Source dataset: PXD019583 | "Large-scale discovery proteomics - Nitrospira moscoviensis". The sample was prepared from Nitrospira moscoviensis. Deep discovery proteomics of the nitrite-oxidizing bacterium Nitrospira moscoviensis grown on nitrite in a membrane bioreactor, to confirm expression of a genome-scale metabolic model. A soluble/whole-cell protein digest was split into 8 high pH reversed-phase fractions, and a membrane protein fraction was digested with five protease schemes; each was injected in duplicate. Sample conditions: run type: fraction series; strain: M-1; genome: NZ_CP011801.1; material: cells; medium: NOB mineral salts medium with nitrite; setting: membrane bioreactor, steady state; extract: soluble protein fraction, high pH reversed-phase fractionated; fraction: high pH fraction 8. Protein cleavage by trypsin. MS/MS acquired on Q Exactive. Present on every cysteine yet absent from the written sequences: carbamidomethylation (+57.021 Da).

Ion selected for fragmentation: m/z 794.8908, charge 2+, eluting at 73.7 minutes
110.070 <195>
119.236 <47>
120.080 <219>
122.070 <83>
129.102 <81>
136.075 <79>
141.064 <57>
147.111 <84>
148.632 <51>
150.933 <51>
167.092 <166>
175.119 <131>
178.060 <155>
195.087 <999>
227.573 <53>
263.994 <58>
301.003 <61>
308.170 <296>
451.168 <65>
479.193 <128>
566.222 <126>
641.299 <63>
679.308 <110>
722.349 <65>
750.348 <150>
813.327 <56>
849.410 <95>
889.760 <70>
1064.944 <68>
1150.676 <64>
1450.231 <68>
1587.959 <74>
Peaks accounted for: 147.111: y1, 479.193: y4, 566.222: y5, 679.308: y6, 750.348: y7, 849.410: y8, 195.087: b2, 308.170: b3, 641.299: b6, 129.102: y1-18, 722.349: b7-18, 167.092: a2, 110.070: immonium H, 120.080: immonium F
Proposed sequence: GHLFDAVVALSGCDK
P(correct): 0.99
Could also be: none in contention
Formula: C69H109N19O22S; Mass error: -2.8 ppm; Share of listed intensity explained: 68%; Backbone bonds with an ion: 9 of 14; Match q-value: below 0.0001; Protein match: Dihydroxy-acid dehydratase (ilvD, A0A0K2GGT9); Observed mass: 1587.767 Da